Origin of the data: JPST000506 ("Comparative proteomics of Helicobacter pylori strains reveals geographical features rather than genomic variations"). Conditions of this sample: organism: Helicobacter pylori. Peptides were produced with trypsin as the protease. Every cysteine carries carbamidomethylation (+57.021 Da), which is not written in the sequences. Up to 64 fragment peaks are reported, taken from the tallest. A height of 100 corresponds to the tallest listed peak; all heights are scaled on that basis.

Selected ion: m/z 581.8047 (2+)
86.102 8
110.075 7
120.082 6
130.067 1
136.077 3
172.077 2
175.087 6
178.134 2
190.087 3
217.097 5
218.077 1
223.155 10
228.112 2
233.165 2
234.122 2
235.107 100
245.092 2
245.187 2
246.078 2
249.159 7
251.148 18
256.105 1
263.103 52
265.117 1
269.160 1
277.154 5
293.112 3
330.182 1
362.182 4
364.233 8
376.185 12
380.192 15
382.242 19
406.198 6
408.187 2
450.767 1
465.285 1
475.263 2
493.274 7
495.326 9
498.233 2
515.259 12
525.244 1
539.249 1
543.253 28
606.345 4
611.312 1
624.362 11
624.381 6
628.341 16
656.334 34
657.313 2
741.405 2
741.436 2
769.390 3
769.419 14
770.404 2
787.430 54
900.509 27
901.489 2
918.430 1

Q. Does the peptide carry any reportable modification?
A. No reportable modification.

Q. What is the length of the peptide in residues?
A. Residues: 9.

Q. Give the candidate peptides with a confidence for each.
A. DFLYELHII
Confidence in the match: 0.99

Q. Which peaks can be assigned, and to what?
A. 235.11 -> a2, 787.43 -> y6, 263.10 -> b2, 543.25 -> YELH internal, 900.51 -> y7, 382.24 -> y3, 251.15 -> LH internal, 380.19 -> ELH internal, 769.42 -> y6-H2O, 376.19 -> b3, 624.36 -> y5, 223.16 -> LH-CO internal, 495.33 -> y4, 364.23 -> y3-H2O, 249.16 -> LY-CO internal, 493.27 -> ELHI internal, 120.08 -> F immonium, 406.20 -> LYE internal, 277.15 -> LY internal, 362.18 -> ELH-H2O internal, 293.11 -> YE internal, 136.08 -> Y immonium, 245.09 -> b2-H2O, 245.19 -> y2, 450.77 -> y7++, 918.43 -> b7, 265.12 -> YE-CO internal, 539.25 -> b4